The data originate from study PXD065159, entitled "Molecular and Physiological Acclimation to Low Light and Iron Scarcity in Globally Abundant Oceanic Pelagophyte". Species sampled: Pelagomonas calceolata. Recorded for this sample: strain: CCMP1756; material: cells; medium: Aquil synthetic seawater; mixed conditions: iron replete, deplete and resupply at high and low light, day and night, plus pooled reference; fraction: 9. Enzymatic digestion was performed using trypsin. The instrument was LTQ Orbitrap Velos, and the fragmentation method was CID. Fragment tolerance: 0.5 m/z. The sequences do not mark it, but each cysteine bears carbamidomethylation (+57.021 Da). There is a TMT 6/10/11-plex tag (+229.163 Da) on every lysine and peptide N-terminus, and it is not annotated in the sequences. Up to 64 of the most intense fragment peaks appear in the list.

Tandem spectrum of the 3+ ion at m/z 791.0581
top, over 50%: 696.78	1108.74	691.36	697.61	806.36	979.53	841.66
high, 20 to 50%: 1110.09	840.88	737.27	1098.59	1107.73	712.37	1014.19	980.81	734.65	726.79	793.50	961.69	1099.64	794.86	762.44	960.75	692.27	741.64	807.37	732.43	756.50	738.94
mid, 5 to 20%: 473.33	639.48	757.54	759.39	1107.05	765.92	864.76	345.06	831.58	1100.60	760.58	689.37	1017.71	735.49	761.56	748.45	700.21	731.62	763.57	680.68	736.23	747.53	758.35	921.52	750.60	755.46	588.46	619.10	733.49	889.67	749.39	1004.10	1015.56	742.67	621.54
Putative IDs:
1. DACDDNKDADTLQLYR [99%]
Theoretical neutral mass: 2370.1527 Da | Precursor error: -0.1 ppm | Backbone bonds with an ion: 9 of 15 | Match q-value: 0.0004 | Neutral mass: 2370.152 Da
Ions assigned: 639.48 -> b7++; 691.36 -> b4+; 692.27 -> b4+ M+1; 696.78 -> b8++; 726.79 -> y10++; 732.43 -> b9++; 793.50 -> y6+; 806.36 -> b5+; 807.37 -> b5+ M+1; 831.58 -> b11-H2O++; 840.88 -> b11++ or y12++; 979.53 -> y8+; 1014.19 -> y15++; 1017.71 -> b14++